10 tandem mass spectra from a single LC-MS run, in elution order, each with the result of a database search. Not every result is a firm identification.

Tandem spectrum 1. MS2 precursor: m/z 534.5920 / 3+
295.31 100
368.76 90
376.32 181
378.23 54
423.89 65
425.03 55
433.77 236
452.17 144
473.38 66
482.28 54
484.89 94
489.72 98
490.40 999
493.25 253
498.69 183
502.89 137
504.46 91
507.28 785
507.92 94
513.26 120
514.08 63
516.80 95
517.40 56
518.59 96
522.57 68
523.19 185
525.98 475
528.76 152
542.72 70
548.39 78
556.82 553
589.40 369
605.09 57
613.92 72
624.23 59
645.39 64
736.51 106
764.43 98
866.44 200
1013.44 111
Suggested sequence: TC[+57.0215]NTM[+15.9949]NQFVNK[+229.1629] 99%
Modified residues: carbamidomethylation on C2, oxidation on M5 and a TMT 6/10/11-plex tag on K11; Molecular formula: C63[13C]4H109N18[15N]O22S2; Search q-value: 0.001; Source protein: COP9 signalosome complex subunit 6 (COPS6, Q7L5N1); Location: 298-308; Stretches of unproven order: T1-M5, N6-Q7
Marked peaks: 490.40 = y2 | 507.28 = b8^2 | 556.82 = b9^2 | 589.40 = y3 | 433.77 = b7^2 | 866.44 = b7 | 376.32 = y1 | 528.76 = precursor-H2O^3 | 1013.44 = b8 | 736.51 = y4 | 295.31 = y3^2 | 489.72 = y6^2 | 368.76 = y4^2 | 473.38 = y2-NH3 | 423.89 = y5-H2O^2 | 624.23 = b5

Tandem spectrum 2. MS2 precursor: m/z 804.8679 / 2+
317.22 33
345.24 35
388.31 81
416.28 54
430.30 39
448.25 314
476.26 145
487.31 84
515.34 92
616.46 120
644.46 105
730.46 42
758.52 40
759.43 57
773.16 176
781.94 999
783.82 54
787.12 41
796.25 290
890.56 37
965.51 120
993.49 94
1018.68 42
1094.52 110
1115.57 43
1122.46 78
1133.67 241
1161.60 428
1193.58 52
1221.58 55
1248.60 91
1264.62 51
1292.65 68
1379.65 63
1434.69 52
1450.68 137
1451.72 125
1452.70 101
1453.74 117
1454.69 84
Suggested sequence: [+229.1629]-SAVENC[+57.0215]QDS[+27.9949]WR 85%
Modified residues: a TMT 6/10/11-plex tag on the N-terminus, carbamidomethylation on C6 and formylation on S9; Molecular formula: C63[13C]4H102N19[15N]O24S; Source protein: 6-phosphogluconate dehydrogenase, decarboxylating (PGD, P52209); Location: 397-407; Stretches of unproven order: none
Marked peaks: 796.25 = precursor-H2O^2 | 1133.67 = b8 | 476.26 = y3 | 616.46 = b4 | 993.49 = y7 | 1248.60 = b9 | 487.31 = b3 | 388.31 = b2 | 1122.46 = y8 | 1292.65 = y10 | 1221.58 = y9 | 1434.69 = b10 | 1115.57 = b8-H2O | 1018.68 = b7 | 730.46 = b5 | 890.56 = b6 | 317.22 = b1

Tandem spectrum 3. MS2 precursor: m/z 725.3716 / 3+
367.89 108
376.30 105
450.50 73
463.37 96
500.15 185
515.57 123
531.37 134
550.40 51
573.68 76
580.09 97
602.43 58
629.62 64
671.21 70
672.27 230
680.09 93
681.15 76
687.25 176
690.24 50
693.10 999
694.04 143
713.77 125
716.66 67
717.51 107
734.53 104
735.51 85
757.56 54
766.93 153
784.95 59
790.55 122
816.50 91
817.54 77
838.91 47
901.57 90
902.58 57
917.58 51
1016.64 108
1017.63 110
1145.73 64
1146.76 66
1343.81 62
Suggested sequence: none found

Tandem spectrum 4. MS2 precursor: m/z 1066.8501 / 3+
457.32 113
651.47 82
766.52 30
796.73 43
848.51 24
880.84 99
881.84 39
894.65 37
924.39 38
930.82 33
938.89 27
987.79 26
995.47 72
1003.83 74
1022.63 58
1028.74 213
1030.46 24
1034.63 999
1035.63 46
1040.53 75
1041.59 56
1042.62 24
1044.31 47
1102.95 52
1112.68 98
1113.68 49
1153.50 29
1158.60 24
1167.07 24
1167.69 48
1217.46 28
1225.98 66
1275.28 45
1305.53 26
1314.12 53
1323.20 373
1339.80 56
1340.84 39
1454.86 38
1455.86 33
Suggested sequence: [+229.1629]-SAS[+79.9663]PTIEAQGTSPAHDNIAFQDSTSK[+229.1629] 75% or [+229.1629]-S[+79.9663]ASPTIEAQGTSPAHDNIAFQDSTSK[+229.1629] 20%
The peaks do not settle the modification site.
Source protein: Inositol 1,4,5-triphosphate receptor associated 2 (IRAG2, Q12912); Location: 129-154
Marked peaks, assuming the first: 1034.63 = precursor-H3PO4^3 | 457.32 = b3-H3PO4 | 880.84 = y14^2 | 1112.68 = y8 | 651.47 = y4 | 995.47 = b7 | 1339.80 = y10 | 1113.68 = y8 13C | 1044.31 = b18^2 | 1340.84 = y10 13C | 1454.86 = y11 | 894.65 = y6 | 1455.86 = y11 13C | 766.52 = y5 | 848.51 = b6-H2O | 1030.46 = b19-H3PO4^2 | 1167.07 = y20^2

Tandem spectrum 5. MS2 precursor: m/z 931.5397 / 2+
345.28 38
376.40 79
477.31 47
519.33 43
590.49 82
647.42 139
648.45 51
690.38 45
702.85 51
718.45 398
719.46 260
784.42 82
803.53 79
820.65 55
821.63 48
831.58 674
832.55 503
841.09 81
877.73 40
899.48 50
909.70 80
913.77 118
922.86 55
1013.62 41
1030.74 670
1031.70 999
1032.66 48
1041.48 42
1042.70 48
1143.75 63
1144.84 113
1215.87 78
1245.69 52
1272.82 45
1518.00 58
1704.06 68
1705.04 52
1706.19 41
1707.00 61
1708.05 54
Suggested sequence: [+229.1629]-DSSQAIPITELTK[+229.1629] as its M+1 isotope 99%
Modified residues: a TMT 6/10/11-plex tag on the N-terminus and a TMT 6/10/11-plex tag on K13; Molecular formula: C76[13C]8H143N17[15N]2O27; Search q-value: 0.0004; Source protein: Zinc finger protein 8 (ZNF8, P17098); Location: 237-249; Stretches of unproven order: P7-I8, T9-E10
Marked peaks: 831.58 = b6 | 1030.74 = y7 | 718.45 = b5 | 647.42 = b4 | 590.49 = y3 | 376.40 = y1 | 1143.75 = y8 | 820.65 = y5 | 648.45 = b4 13C | 477.31 = y2 | 690.38 = a5 | 519.33 = b3 | 345.28 = b1

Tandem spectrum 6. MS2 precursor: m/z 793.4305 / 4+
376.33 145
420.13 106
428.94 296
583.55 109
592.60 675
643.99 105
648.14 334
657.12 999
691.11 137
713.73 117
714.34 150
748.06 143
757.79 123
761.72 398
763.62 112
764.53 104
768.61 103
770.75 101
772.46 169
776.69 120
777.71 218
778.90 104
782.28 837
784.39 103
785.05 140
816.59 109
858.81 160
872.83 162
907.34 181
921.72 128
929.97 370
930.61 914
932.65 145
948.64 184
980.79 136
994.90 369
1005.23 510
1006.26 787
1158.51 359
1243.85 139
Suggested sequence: [+229.1629]-VLRPPGGGSNFS[+27.9949]LGFDEPTEQPVRK[+229.1629] 25% or [+229.1629]-VLRPPGGGS[+27.9949]NFSLGFDEPTEQPVRK[+229.1629] 10%
The peaks do not settle the modification site.
Marked peaks, assuming the first: 930.61 = y14^2 | 592.60 = y8^2 | 761.72 = b13-H2O^2 | 929.97 = b16^2 | 994.90 = b17^2 | 1158.51 = b20^2 | 428.94 = y5^2 | 872.83 = b15^2 or y13^2 | 858.81 = y22^3 | 714.34 = b12^2 or y10^2 | 376.33 = y1 | 932.65 = b24^3 | 816.59 = y12^2 | 770.75 = b13^2

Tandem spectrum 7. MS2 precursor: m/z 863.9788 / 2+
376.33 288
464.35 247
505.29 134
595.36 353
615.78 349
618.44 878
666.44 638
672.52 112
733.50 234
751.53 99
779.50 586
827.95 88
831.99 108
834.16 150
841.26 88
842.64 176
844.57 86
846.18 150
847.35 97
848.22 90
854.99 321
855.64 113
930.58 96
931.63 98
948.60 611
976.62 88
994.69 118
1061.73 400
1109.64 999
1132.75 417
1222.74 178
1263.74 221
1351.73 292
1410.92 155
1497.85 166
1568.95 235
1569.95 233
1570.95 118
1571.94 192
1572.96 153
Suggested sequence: [+229.1629]-SFMALSQDIQ[+0.9840]K[+229.1629] 99%
Modified residues: a TMT 6/10/11-plex tag on the N-terminus, deamidation on Q10 and a TMT 6/10/11-plex tag on K11; Molecular formula: C71[13C]8H129N15[15N]2O23S; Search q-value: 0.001; Source protein: Caprin-1 (CAPRIN1, Q14444); Location: 115-125; Stretches of unproven order: S6-Q7
Marked peaks: 1109.64 = b8 | 618.44 = y3 | 666.44 = b4 | 948.60 = y6 | 779.50 = b5 | 1132.75 = y8 | 1061.73 = y7 | 595.36 = b3 | 854.99 = precursor-H2O^2 | 1351.73 = b10 | 376.33 = y1 | 464.35 = b2 | 733.50 = y4 | 1263.74 = y9 | 1222.74 = b9 | 1410.92 = y10 | 505.29 = y2 | 994.69 = b7 | 751.53 = a5 | 931.63 = y6-NH3 | 930.58 = y6-H2O | 976.62 = b7-H2O | 844.57 = y5-NH3

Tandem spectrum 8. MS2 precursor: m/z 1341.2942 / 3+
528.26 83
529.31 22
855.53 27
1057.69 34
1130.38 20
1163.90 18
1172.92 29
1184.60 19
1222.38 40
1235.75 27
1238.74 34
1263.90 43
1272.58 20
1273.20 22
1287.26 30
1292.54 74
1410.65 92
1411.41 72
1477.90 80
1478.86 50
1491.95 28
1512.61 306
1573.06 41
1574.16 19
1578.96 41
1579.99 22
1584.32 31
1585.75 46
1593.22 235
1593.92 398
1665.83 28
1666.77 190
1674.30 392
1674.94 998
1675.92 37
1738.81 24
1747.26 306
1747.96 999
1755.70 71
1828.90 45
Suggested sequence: [+229.1629]-GADHSSAPPADGDDEEMMATEVTPSAM[+15.9949]AELTDLGK[+229.1629] as its M+1 isotope 60% or [+229.1629]-GRGRGFGGANHGGYM[+15.9949]NAGAGYGSYGYGGNSATAGYSK[+229.1629] 10%
Another sequence also explains some of the peaks.
Marked peaks, assuming the first: 528.26 = y3-H2O | 1477.90 = y12 | 1292.54 = b12 | 1478.86 = y12 13C | 1578.96 = y13 | 855.53 = b7 | 1235.75 = b11 | 1579.99 = y13 13C | 529.31 = y3-H2O 13C

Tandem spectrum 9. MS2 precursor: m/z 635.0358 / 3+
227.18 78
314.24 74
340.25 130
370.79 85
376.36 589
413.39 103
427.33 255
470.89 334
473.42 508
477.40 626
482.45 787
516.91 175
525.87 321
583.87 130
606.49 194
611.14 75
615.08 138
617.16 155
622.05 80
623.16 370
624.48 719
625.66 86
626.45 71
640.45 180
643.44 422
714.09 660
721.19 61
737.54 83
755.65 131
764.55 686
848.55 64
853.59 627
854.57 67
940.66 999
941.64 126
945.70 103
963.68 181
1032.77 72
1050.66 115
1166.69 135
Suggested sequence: [+229.1629]-IN[+0.9840]GQPISPELFTK[+229.1629] 90% or [+229.1629]-INGQ[+0.9840]PISPELFTK[+229.1629] 5%
The peaks do not settle the modification site.
Modified residues: a TMT 6/10/11-plex tag on the N-terminus, deamidation on N2 and a TMT 6/10/11-plex tag on K13; Molecular formula: C82[13C]8H145N17[15N]2O25; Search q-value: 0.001; Source protein: Folylpolyglutamate synthase, mitochondrial (FPGS, Q05932); Location: 142-154; Stretches of unproven order: I1-Q4, P8-E9
Marked peaks, assuming the first: 940.66 = b7 | 482.45 = y6^2 | 624.48 = y3 | 764.55 = b12^2 | 714.09 = b11^2 | 853.59 = b6 | 477.40 = y2 | 376.36 = y1 | 643.44 = b4 | 470.89 = b7^2 | 525.87 = y7^2 | 427.33 = b6^2 | 606.49 = y3-H2O | 963.68 = y6 | 640.45 = b10^2 | 516.91 = y7-H2O^2 | 1166.69 = b9 | 755.65 = b12-H2O^2 | 583.87 = b9^2 | 941.64 = b7 13C | 1050.66 = y7 | 625.66 = y3 13C | 370.79 = b5^2 | 737.54 = y4 | 622.05 = y9-H2O^2 | 1032.77 = y7-H2O | 854.57 = b6 13C | 848.55 = y5-H2O

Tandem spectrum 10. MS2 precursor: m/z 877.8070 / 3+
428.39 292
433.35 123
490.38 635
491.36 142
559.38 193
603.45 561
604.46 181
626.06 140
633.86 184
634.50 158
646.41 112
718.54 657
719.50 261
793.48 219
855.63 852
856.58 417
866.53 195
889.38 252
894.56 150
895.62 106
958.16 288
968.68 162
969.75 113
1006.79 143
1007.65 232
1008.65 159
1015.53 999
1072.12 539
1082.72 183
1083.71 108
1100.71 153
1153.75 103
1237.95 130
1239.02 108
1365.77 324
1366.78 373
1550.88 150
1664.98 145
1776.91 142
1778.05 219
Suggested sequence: [+229.1629]-TEVSFTLNEDLANIHDIGGK[+229.1629] 99%
Modified residues: a TMT 6/10/11-plex tag on the N-terminus and a TMT 6/10/11-plex tag on K20; Molecular formula: C110[13C]8H189N27[15N]2O38; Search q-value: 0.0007; Source protein: General transcription factor IIF subunit 2 (GTF2F2, P13984); Location: 52-71; Stretches of unproven order: T1-V3, N8-D10, G19-K20
Marked peaks: 855.63 = y6 | 718.54 = y5 | 490.38 = y3 | 603.45 = y4 | 856.58 = y6 13C | 1365.77 = b10 | 428.39 = y6^2 | 719.50 = y5 13C | 889.38 = b14^2 | 1007.65 = b7 | 793.48 = b5 | 866.53 = a6 | 559.38 = b3 | 633.86 = y10^2 | 1082.72 = y8 | 604.46 = y4 13C | 968.68 = y7 | 1008.65 = b7 13C | 894.56 = b6 | 491.36 = y3 13C | 1776.91 = b14 | 433.35 = y2 | 969.75 = y7 13C | 646.41 = b4 | 1083.71 = y8 13C | 895.62 = b6 13C | 1153.75 = y9

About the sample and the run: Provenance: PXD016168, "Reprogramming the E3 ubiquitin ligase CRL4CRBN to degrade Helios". The origin of the sample is Homo sapiens. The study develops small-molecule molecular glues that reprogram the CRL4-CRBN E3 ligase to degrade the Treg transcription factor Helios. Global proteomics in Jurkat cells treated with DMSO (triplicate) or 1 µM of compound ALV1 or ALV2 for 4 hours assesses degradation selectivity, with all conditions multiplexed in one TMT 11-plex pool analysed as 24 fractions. Urea lysis, reduction/alkylation, methanol/chloroform precipitation, LysC/trypsin digestion, TMT 11-plex labelling, high-pH reversed-phase fractionation into 24 pooled fractions; nanoLC 190 min gradient on Orbitrap Fusion Lumos. Experimental condition: run type: fraction series; strain: Jurkat; material: cells; health: T-cell acute lymphoblastic leukemia cell line; time: 4 hours; tmt channels: vehicle (DMSO) x3, ALV1 1 µM, ALV2 1 µM; fraction: 18. The proteins were cleaved with trypsin. Setup: Orbitrap Fusion Lumos, CID. MS2 resolution: low (0.5 m/z tolerance).